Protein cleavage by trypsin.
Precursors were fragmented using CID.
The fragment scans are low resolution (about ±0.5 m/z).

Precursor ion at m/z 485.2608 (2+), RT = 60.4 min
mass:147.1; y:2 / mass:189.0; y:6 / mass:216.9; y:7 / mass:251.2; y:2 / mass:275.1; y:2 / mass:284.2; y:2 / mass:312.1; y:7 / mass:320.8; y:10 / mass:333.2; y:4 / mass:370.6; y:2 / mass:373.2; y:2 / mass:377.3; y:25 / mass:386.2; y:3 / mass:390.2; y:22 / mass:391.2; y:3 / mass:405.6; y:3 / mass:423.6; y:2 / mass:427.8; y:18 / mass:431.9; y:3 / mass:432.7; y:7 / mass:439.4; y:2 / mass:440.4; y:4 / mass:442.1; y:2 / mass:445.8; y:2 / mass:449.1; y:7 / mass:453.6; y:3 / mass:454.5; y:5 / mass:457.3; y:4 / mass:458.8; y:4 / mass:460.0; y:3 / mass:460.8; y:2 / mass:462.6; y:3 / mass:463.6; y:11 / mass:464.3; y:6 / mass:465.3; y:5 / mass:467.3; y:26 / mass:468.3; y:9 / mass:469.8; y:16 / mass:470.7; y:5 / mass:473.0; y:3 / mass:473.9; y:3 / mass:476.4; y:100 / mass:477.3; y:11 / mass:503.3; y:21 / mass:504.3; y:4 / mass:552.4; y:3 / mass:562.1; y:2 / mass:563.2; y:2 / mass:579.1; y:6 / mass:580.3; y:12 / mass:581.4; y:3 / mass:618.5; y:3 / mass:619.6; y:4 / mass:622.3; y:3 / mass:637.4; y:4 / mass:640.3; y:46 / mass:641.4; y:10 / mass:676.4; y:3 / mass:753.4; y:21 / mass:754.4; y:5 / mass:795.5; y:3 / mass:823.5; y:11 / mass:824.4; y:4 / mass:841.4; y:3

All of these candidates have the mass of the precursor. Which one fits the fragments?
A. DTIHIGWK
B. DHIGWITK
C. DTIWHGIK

Best fit: A
The b and y ions that match come to 14 for A, 4 for B and 9 for C.

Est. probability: 99%
Fragment annotation:
476.4,p-H2O^2+
640.3,y5
467.3,b4
377.3,y6^2+
390.2,y3
753.4,y6
503.3,y4
427.8,y7^2+
580.3,b5
823.5,b7
320.8,y5^2+
641.4,y5 iso1
468.3,b4 iso1
312.1,b3-H2O
189.0,a2
754.4,y6 iso1
333.2,y2
637.4,b6
824.4,b7 iso1
504.3,y4 iso1
581.4,b5 iso1
391.2,y3 iso1
622.3,y5-H2O
373.2,y3-NH3
147.1,y1